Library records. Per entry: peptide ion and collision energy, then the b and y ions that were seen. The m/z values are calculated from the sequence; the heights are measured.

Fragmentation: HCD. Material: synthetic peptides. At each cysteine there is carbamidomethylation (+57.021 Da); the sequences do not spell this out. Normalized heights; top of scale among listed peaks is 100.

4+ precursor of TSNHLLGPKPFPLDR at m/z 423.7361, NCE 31
<peak mz="175.119" i="44"/> <y1>
<peak mz="189.087" i="4"/> <b2>
<peak mz="250.645" i="15"/> <y4²⁺>
<peak mz="290.146" i="19"/> <y2>
<peak mz="372.706" i="13"/> <y6²⁺>
<peak mz="403.230" i="33"/> <y3>
<peak mz="436.753" i="3"/> <y7²⁺>
<peak mz="440.189" i="15"/> <b4>
<peak mz="463.938" i="6"/> <y12³⁺>
<peak mz="485.279" i="2"/> <y8²⁺>
<peak mz="500.283" i="98"/> <y4>
<peak mz="501.953" i="2"/> <y13³⁺>
<peak mz="513.790" i="21"/> <y9²⁺>
<peak mz="523.293" i="3"/> <b10²⁺>
<peak mz="530.963" i="7"/> <y14³⁺>
<peak mz="553.273" i="13"/> <b5>
<peak mz="570.332" i="21"/> <y10²⁺>
<peak mz="596.827" i="6"/> <b11²⁺>
<peak mz="626.874" i="14"/> <y11²⁺>
<peak mz="647.351" i="16"/> <y5>
<peak mz="666.357" i="5"/> <b6>
<peak mz="695.404" i="7"/> <y12²⁺>
<peak mz="723.378" i="5"/> <b7>
<peak mz="744.404" i="100"/> <y6>
<peak mz="872.499" i="4"/> <y7>
<peak mz="1026.573" i="3"/> <y9>
<peak mz="1139.657" i="1"/> <y10>

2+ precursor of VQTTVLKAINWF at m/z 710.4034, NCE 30
<peak mz="166.086" i="11"/> <y1>
<peak mz="228.134" i="100"/> <b2>
<peak mz="329.182" i="18"/> <b3>
<peak mz="352.166" i="27"/> <y2>
<peak mz="430.230" i="7"/> <b4>
<peak mz="466.208" i="7"/> <y3>
<peak mz="529.298" i="8"/> <b5>
<peak mz="778.425" i="22"/> <y6>
<peak mz="841.514" i="35"/> <b8>
<peak mz="891.509" i="31"/> <y7>
<peak mz="954.598" i="17"/> <b9>
<peak mz="990.577" i="13"/> <y8>
<peak mz="1068.641" i="28"/> <b10>
<peak mz="1091.625" i="13"/> <y9>
<peak mz="1192.672" i="48"/> <y10>

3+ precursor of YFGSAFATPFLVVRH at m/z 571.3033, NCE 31
<peak mz="156.077" i="12"/> <y1>
<peak mz="255.661" i="2"/> <y4²⁺>
<peak mz="311.139" i="21"/> <b2>
<peak mz="312.178" i="8"/> <y2>
<peak mz="368.160" i="6"/> <b3>
<peak mz="385.737" i="3"/> <y6²⁺>
<peak mz="411.246" i="19"/> <y3>
<peak mz="434.264" i="40"/> <y7²⁺>
<peak mz="455.193" i="1"/> <b4>
<peak mz="484.787" i="12"/> <y8²⁺>
<peak mz="510.315" i="29"/> <y4>
<peak mz="520.306" i="4"/> <y9²⁺>
<peak mz="526.230" i="2"/> <b5>
<peak mz="593.840" i="5"/> <y10²⁺>
<peak mz="623.399" i="27"/> <y5>
<peak mz="629.359" i="4"/> <y11²⁺>
<peak mz="672.875" i="2"/> <y12²⁺>
<peak mz="701.385" i="11"/> <y13²⁺>
<peak mz="744.335" i="3"/> <b7>
<peak mz="770.467" i="14"/> <y6>
<peak mz="774.920" i="5"/> <y14²⁺>
<peak mz="867.520" i="100"/> <y7>
<peak mz="968.568" i="23"/> <y8>
<peak mz="1039.605" i="17"/> <y9>
<peak mz="1186.673" i="4"/> <y10>